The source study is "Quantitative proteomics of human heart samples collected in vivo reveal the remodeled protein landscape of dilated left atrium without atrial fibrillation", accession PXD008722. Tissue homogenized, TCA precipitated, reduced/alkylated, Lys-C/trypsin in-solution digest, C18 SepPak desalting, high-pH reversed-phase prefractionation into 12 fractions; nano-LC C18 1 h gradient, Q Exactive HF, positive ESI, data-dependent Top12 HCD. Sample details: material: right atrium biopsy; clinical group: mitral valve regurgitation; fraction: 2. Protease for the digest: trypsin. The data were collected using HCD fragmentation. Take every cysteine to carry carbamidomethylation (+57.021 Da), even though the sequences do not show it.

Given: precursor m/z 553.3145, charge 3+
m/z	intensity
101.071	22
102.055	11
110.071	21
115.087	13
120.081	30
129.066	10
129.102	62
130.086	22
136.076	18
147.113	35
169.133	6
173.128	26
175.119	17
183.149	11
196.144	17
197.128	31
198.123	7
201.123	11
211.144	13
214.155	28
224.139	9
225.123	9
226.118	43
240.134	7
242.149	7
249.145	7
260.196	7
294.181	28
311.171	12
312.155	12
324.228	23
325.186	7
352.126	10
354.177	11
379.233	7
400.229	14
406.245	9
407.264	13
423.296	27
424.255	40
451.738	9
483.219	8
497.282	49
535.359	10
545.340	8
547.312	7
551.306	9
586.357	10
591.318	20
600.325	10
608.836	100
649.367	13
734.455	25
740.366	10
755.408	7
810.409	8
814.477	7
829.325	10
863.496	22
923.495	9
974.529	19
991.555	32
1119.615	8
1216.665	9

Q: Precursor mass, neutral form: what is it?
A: Subtract 1.00728 from the m/z and multiply the result by 3: 1656.922 Da.

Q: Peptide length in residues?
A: It has 14 residues.

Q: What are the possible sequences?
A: QLSLPQQEAQKIFK
Confidence in the match: 99%

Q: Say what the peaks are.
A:
a1+	101.071
Imm-E	102.055
Imm-F	120.081
y1-H2O+	129.102
y1-NH3+	130.086
y1+	147.113
internal LS-CO	173.128
internal LP-CO	183.149
internal PQ-CO	198.123
internal LS	201.123
internal LP	211.144
a2+	214.155
b2-H2O+	224.139
b2-NH3+	225.123
internal PQ	226.118
b2+	242.149
y2+	294.181
b3-H2O+	311.171
b3-NH3+	312.155
internal PQQ	354.177
y3+	407.264
b4-H2O+	424.255
internal PQQE	483.219
y4+	535.359
precursor-H2O+++	547.312
y9-H2O++	551.306
y10-NH3++	600.325
y10++	608.836
b6-H2O+	649.367
y6+	734.455
y7+	863.496
y8-NH3+	974.529
y8+	991.555
y9+	1119.615
y10+	1216.665